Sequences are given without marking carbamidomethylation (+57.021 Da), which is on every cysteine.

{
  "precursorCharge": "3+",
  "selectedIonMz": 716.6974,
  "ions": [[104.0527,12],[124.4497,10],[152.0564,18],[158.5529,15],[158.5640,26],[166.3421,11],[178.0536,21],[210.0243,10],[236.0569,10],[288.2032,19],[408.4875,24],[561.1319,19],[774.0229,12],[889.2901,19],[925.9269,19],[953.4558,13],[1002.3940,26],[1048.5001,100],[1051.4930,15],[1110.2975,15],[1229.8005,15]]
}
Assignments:
| m/z | ion |
|---|---|
| 288.2032 | y2 +LR |
| 1048.5001 | y9 |
| 925.9269 | y16++ |
| 104.0527 | immonium M |
Assignment: ILASQSMQQLPTDMQSTLR, possible, 60%
Neutral mass: 2147.070 Da

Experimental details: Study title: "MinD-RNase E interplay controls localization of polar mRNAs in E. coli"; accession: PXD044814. Sample origin: Escherichia coli. The digestion used trypsin. Spectrometer: Q Exactive Plus. Charge deconvolution was applied to those fragments whose charge was readable.